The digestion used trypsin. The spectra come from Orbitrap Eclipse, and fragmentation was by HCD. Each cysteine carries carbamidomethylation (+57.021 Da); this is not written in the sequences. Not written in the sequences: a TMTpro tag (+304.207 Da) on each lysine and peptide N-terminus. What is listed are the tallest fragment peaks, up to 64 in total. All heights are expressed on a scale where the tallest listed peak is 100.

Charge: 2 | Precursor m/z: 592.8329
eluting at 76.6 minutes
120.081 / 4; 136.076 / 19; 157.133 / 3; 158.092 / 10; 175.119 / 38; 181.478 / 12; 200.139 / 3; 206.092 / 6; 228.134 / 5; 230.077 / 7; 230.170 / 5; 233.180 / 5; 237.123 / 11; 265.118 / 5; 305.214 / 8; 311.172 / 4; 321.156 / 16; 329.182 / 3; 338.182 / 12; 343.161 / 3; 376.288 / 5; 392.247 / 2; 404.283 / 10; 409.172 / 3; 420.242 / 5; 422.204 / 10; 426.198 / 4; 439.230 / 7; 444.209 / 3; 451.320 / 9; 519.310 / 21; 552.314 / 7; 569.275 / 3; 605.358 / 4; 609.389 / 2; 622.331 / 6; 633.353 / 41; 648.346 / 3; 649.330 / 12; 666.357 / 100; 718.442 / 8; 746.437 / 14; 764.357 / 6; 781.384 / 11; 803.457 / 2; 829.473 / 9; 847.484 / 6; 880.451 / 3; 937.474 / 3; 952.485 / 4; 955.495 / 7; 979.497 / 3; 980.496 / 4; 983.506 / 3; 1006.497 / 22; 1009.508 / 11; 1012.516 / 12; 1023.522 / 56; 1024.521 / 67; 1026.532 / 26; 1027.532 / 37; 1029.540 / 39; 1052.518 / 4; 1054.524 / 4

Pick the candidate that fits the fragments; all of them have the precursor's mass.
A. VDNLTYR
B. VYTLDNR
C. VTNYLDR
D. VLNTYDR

A = VDNLTYR.

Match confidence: secure, 99%
Peak assignments:
| m/z | ion |
|---|---|
| 136.076 | imm. Y |
| 158.092 | y1-NH3 |
| 175.119 | y1 |
| 200.139 | internal NL-CO |
| 228.134 | internal NL |
| 230.077 | internal DN |
| 237.123 | internal TY-CO |
| 265.118 | internal TY |
| 305.214 | intact tag |
| 311.172 | internal NLT-H2O |
| 321.156 | y2-NH3 |
| 329.182 | internal NLT |
| 338.182 | y2 |
| 343.161 | internal DNL |
| 376.288 | a1 |
| 404.283 | b1 |
| 422.204 | y3-NH3 |
| 439.230 | y3 |
| 444.209 | internal DNLT |
| 519.310 | b2 |
| 552.314 | y4 |
| 605.358 | a3 |
| 633.353 | b3 |
| 648.346 | y5-H2O |
| 649.330 | y5-NH3 |
| 666.357 | y5 |
| 718.442 | a4 |
| 746.437 | b4 |
| 764.357 | y6-NH3 |
| 781.384 | y6 |
| 829.473 | b5-H2O |
| 847.484 | b5 |